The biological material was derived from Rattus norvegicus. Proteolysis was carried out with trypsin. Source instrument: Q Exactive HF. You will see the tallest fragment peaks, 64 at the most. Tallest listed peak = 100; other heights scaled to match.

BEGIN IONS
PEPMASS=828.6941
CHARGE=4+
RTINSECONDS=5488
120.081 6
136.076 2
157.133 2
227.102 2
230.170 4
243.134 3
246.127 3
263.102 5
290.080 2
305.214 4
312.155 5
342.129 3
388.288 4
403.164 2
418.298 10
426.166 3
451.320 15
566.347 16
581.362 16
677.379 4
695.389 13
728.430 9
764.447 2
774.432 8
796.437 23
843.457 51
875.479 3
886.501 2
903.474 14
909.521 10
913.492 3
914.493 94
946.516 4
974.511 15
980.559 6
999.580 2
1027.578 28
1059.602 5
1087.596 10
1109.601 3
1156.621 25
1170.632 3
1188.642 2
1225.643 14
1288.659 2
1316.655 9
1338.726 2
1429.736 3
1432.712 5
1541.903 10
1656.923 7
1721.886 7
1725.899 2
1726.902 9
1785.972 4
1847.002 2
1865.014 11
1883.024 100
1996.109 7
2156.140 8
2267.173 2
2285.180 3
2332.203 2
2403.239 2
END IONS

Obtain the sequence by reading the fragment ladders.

Precursor m/z = 828.6941, charge = 4+, neutral mass = 3310.747 Da.

Starting from water plus a proton (19.018), the y series reads from the C-terminus:
y1 451.320: +432.302 = K(+304.21)
y2 566.347: +115.027 = D
y3 695.389: +129.042 = E
y4 796.437: +101.048 = T
y5 909.521: +113.084 = L/I
y6 980.559: +71.038 = A
y7 1109.601: +129.042 = E
y8 1541.903: +432.302 = K(+304.21)
y9 1656.923: +115.020 = D
y10 1785.972: +129.049 = E
y11 1883.024: +97.052 = P
y12 1996.109: +113.085 = L/I
y13 2156.140: +160.031 = C(+57.02)
y14 2285.180: +129.040 = E
What is left from the last y ion to MH+: 1026.57 = a gap that this step does not resolve

In the b series, reading runs from the N-terminus and begins at a proton (1.007):
b1 418.298: +417.291 = L/I with the terminal +304.21
b2 581.362: +163.064 = Y
b3 728.430: +147.068 = F
b4 843.457: +115.027 = D
b5 914.493: +71.036 = A
b6 1027.578: +113.085 = L/I
b7 1156.621: +129.043 = E
b8 1316.655: +160.034 = C(+57.02)
b9 1429.736: +113.081 = L/I
b(n) 2332.203: +902.467 = a gap that this step does not resolve
b(n) 2403.239: +71.036 = A

Spectrum assigned to [TMTpro]-LYFDALEC[Carbamidomethyl]LPEDK[TMTpro]EALTEDK[TMTpro] (calc. 3310.746 Da). Caveat: nothing in these steps tells L from I.

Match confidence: 0.99
Fragment annotation: immonium F = 120.081, immonium Y = 136.076, int. PE = 227.102, int. LE = 243.134, int. FD = 263.102, int. EC[Carbamidomethyl] = 290.080, tag ion = 305.214, int. PED = 342.129, int. LEC[Carbamidomethyl] = 403.164, b1 = 418.298, int. YFD = 426.166, y1 = 451.320, y2 = 566.347, b2 = 581.362, y3-H2O = 677.379, y3 = 695.389, b3 = 728.430, int. PEDK[TMTpro] = 774.432, y4 = 796.437, b4 = 843.457, a5 = 886.501, int. PEDK[TMTpro]E = 903.474, y5 = 909.521, b5 = 914.493, int. PEDK[TMTpro]EA = 974.511, y6 = 980.559, a6 = 999.580, b6 = 1027.578, y7 = 1109.601, b7 = 1156.621, a8 = 1288.659, b8 = 1316.655, b9 = 1429.736, y8 = 1541.903, y9 = 1656.923, y10 = 1785.972, y11-H2O = 1865.014, y11 = 1883.024, y12 = 1996.109, y13 = 2156.140, y14-H2O = 2267.173, y14 = 2285.180, b14 = 2332.203, b15 = 2403.239